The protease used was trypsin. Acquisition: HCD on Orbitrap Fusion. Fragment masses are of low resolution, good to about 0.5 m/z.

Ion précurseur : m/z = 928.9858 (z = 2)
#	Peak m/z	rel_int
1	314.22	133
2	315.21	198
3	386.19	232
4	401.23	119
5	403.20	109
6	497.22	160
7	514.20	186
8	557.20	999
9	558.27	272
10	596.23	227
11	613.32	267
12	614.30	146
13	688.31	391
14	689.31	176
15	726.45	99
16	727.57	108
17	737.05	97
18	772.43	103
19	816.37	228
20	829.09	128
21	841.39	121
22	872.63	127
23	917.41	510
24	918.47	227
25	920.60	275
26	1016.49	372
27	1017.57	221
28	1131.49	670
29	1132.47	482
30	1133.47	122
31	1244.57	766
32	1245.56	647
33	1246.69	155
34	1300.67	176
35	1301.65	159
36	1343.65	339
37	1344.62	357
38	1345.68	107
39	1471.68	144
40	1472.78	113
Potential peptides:
  LSNAQVIDVTKMPNNGR (99%)
PTMs: none
Theoretical neutral mass: 1855.9574 Da
Bond coverage: 12 of 16
What each peak is:
| m/z | ion |
|---|---|
| 557.20 | y5 |
| 688.31 | y6 +M |
| 816.37 | y7 +K |
| 917.41 | y8 +T |
| 1016.49 | y9 +V |
| 1131.49 | y10 +D |
| 1244.57 | y11 +I |
| 1343.65 | y12 +V |
| 1471.68 | y13 +Q |
| 829.09 | y15²⁺ +NA |
| 872.63 | y16²⁺ +S |
| 315.21 | b3 +LSN |
| 386.19 | b4 +A |
| 514.20 | b5 +Q |
| 613.32 | b6 +V |
| 726.45 | b7 +I |
| 841.39 | b8 +D |
| 1300.67 | b12 |
| 727.57 | y13-H2O²⁺ |
| 497.22 | b5-NH3 |
| 596.23 | b6-NH3 |
| 558.27 | y5 isotope |
| 689.31 | y6 isotope |
| 918.47 | y8 isotope |
| 1017.57 | y9 isotope |
| 1132.47 | y10 isotope |
| 1245.56 | y11 isotope |
| 1301.65 | b12 isotope |
| 1344.62 | y12 isotope |
| 1472.78 | y13 isotope |